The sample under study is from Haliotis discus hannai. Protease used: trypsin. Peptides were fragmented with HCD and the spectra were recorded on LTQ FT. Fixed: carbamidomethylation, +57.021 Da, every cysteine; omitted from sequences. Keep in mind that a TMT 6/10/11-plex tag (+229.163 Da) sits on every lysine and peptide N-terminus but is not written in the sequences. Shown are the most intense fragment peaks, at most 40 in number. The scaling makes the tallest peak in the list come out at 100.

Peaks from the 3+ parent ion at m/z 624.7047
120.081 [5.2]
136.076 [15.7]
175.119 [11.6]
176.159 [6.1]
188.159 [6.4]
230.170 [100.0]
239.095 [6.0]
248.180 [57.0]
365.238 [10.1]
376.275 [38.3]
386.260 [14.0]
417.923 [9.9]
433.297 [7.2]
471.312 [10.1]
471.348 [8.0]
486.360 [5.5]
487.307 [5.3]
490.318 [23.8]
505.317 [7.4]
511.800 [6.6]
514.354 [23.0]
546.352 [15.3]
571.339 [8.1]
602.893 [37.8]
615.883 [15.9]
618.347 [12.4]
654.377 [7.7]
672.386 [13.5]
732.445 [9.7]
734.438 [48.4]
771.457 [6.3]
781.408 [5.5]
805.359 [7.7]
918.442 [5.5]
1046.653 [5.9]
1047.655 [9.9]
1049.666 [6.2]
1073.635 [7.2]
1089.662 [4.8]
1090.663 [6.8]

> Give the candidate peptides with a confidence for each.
{"QGGVTVQQIEINK": 0.99}

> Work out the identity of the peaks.
ion	m/z
whole tag	230.17
y1	376.28
y2	490.32
b4	571.34
b5-H2O	654.38
b5	672.39
y4	732.45
b6	771.46

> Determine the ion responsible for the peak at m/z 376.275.
The ion at m/z 376.275 is y1, corresponding to the last residue (K), charge 1+.

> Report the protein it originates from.
Paramyosin (A0A286QYA2), residues 75 to 87.

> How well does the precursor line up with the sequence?
Theoretical m/z = 624.7033, thus error = +2.2 ppm.